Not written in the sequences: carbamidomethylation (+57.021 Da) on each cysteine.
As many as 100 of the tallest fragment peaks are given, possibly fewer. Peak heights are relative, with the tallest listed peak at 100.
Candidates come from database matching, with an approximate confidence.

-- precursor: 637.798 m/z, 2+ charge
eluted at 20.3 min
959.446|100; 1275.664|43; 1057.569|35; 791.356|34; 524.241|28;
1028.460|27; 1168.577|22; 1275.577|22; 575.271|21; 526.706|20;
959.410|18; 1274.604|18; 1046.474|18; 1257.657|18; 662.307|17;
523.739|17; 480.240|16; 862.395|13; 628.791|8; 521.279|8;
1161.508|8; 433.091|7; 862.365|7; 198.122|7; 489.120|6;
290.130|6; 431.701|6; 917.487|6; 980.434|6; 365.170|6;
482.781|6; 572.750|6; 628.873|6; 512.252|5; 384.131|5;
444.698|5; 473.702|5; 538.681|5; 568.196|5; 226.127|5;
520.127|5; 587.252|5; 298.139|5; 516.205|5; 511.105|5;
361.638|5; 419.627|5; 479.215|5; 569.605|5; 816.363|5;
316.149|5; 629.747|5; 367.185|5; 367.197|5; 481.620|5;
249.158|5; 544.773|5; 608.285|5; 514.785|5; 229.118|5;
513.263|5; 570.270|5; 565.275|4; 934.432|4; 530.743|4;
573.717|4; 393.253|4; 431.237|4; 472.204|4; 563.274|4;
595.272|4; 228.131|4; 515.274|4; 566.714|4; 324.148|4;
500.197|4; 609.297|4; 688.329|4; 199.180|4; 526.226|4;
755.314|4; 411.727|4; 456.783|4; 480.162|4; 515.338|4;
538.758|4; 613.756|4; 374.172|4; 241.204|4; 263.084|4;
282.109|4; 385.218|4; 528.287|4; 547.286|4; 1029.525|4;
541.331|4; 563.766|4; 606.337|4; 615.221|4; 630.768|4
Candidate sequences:
1. LDSPAESDGLDR 99%
Elemental formula: C51H83N15O23
Monoisotopic mass: 1273.5786 Da
Explained intensity: 34%
Cleavages seen: 7 of 11
Precursor neutral mass: 1273.581 Da
Cleavage: one end was not made by the enzyme
Residues whose order the peaks leave open: D8-R12
What each peak is: y9 (959.446), y7 (791.356), y10-H2O (1028.460), y5 (575.271), y10 (1046.474), y6 (662.307), y10^2+ (523.739), y8 (862.395), prec-H2O^2+ (628.791), y11 (1161.508), y8^2+ (431.701), y11-NH3^2+ (572.750), b3-H2O (298.139), b3 (316.149), b2 (229.118), b6-H2O (595.272), internal PAESD (500.197), y3-H2O (385.218)

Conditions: In terms of species, the sample is from Caulobacter vibrioides NA1000. Digestion of the proteins employed trypsin. Mass spectrometer: timsTOF Pro.